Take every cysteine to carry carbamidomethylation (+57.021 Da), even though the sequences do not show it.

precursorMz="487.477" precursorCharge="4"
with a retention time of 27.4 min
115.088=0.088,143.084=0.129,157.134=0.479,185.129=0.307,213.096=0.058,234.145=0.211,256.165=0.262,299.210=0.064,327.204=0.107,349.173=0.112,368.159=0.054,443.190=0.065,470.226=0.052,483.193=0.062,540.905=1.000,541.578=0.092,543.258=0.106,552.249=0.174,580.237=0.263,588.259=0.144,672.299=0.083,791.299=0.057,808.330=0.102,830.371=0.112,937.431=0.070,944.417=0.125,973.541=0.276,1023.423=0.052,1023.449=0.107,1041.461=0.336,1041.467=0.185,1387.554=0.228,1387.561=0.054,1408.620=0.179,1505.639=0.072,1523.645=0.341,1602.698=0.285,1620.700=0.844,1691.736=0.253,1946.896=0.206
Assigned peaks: int(AA-CO) = 115.088, int(AA) = 143.084, a2 = 157.134, b2 = 185.129, y2 = 234.145, b3 = 256.165, a4 = 299.210, b4 = 327.204, y3 = 349.173, int(TEH) = 368.159, y15 3+ = 540.905, y5 = 543.258, int(PDTEH) = 580.237, y17 3+ = 588.259, y6 = 672.299, y8 = 830.371, y9 = 944.417, y10-H2O = 1023.449, y10 = 1041.461, y13 = 1408.620, y14-H2O = 1505.639, y14 = 1523.645, y15-H2O = 1602.698, y15 = 1620.700, y16 = 1691.736, prec = 1946.896
ID: ALAAPDTEHPNGTEGHDSK
Probability: 99%
PTMs: none | Chemical formula: C80H123N25O32 | Theoretical neutral mass: 1945.8766 Da | Explained intensity: 80% | Bonds covered: 12 of 18 | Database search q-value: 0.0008 | Protein's organism: Arabidopsis thaliana | Neutral mass: 1945.879 Da

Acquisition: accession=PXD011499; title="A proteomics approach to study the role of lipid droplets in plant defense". The sample originates from Arabidopsis thaliana. Leaves ground in sucrose buffer, filtered, lipid droplets floated by two ultracentrifugations at 100,000 g and concentrated; proteins digested and analysed by LC-MS/MS on a TripleTOF 5600. Experimental condition: material: leaf lipid droplets. Proteolytic enzyme: trypsin. Acquisition was done on TripleTOF 5600.